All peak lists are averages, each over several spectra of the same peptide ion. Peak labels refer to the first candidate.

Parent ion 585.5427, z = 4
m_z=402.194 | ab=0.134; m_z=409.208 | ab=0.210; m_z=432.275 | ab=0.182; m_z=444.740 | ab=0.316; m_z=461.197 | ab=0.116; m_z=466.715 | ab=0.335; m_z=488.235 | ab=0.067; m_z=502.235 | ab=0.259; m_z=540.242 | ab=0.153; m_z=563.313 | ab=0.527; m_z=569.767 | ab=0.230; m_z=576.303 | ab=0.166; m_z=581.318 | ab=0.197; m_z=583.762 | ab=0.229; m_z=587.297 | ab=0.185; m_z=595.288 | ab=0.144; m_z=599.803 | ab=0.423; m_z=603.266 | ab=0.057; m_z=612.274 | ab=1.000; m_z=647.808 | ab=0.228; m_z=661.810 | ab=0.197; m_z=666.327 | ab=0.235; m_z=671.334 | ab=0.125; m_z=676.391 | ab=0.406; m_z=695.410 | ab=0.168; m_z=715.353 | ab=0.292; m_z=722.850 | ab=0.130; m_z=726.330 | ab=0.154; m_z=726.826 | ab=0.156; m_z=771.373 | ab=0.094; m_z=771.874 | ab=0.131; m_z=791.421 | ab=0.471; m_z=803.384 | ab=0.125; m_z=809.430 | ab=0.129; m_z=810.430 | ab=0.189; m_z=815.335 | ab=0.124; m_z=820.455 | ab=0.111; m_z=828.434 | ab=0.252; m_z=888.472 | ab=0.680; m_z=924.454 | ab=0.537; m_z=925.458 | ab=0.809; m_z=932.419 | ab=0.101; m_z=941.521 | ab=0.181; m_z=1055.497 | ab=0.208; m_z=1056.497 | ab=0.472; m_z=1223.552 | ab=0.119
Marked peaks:
432.28	y4
563.31	y5
676.39	y6
791.42	y7
888.47	y8
444.74	y8(2+)
587.30	y11(2+)
409.21	b4
595.29	b5
666.33	b6
803.38	b7
402.19	b7(2+)
932.42	b8
466.72	b8(2+)
502.24	b9(2+)
583.76	b10(2+)
1223.55	b11
612.27	b11(2+)
661.81	b12(2+)
726.33	b13(2+)
603.27	b11-H2O(2+)
461.20	int DIMT
671.33	int PDIMTL
726.83	b13(2+) M+1
Likeliest peptide: TGHLWAHEAYGVEPDIMTLAK
Reliability: confident, 99%
Calculated monoisotopic mass: 2338.1416 Da
Intensity explained: 55%
Cleavages seen: 14 of 20

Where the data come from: The sample originates from Zea mays. The spectra were recorded with CID fragmentation.